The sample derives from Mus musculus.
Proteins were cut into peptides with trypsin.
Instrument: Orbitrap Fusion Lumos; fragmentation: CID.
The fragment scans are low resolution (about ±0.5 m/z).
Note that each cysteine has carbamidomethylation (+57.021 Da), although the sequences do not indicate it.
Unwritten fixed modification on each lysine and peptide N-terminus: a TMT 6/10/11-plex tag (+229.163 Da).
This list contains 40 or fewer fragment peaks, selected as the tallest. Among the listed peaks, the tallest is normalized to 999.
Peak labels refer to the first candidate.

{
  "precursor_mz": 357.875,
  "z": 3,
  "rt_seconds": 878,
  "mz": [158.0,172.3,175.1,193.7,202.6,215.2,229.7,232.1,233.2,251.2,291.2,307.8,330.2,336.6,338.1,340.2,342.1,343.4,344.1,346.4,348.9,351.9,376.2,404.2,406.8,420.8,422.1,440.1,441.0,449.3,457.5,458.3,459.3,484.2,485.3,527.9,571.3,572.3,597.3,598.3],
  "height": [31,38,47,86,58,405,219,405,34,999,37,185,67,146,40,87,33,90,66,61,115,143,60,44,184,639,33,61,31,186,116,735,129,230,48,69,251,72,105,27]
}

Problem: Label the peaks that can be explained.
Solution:
* 175.1 = y1
* 193.7 = b1²⁺
* 229.7 = y4²⁺
* 232.1 = y2
* 251.2 = b2²⁺
* 307.8 = b3²⁺
* 351.9 = precursor-H2O³⁺
* 420.8 = b5²⁺
* 449.3 = b6²⁺
* 458.3 = y4
* 459.3 = y4 13C
* 484.2 = b2-NH3
* 485.3 = b2-NH3 13C
* 571.3 = y5
* 572.3 = y5 13C
* 597.3 = b3-NH3
* 598.3 = b3-NH3 13C

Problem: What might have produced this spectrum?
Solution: RDLPEGR [99%]